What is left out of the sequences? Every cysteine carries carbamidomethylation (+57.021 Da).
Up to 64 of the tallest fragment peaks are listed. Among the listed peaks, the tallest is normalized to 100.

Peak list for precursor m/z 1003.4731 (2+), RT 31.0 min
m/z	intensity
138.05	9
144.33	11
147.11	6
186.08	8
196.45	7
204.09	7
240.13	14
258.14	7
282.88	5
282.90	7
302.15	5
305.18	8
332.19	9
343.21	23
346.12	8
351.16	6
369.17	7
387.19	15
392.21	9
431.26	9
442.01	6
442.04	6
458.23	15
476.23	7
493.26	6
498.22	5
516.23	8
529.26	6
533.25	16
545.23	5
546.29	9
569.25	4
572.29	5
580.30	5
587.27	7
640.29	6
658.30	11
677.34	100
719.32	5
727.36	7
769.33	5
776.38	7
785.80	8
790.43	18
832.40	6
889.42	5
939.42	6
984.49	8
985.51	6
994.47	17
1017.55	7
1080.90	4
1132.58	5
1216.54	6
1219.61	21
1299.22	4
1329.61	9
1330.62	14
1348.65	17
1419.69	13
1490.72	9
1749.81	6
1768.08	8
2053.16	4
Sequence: EKEEAAESDQVLPSTSGTK
Certainty: 90%
Modifications: none | Molecular formula: C82H136N22O36 | Calculated monoisotopic mass: 2004.9488 Da | Source protein: Nuclear GTPase SLIP-GC-like (LOC115575308, A0A671Y207) | Protein positions: 81-99 | Organism: Sparus aurata | Precursor neutral mass: 2004.932 Da
Ions assigned: y1 +K (147.11), y3 +GT (305.18), y4 +S (392.21), y5 +T (493.26), y7 +PS (677.34), y8 +L (790.43), y10 +QV (1017.55), y11 +D (1132.58), y12 +S (1219.61), y13 +E (1348.65), y14 +A (1419.69), y15 +A (1490.72), b2 +EK (258.14), b3 +E (387.19), b4 +E (516.23), b5 +A (587.27), b6 +A (658.30), b12 (1329.61), y5-NH3 (476.23), b2-H2O (240.13), b3-H2O (369.17), b4-H2O (498.22), b5-H2O (569.25), b6-H2O (640.29), b7-H2O (769.33), precursor-H2O++ (994.47), b12 13C (1330.62)

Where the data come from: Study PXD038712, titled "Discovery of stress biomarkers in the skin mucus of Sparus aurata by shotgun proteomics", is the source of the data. The sample under study is from Sparus aurata. Sample details: material: skin mucus; treatment: hypoxia. The protease here was trypsin. Spectra were acquired on Q Exactive.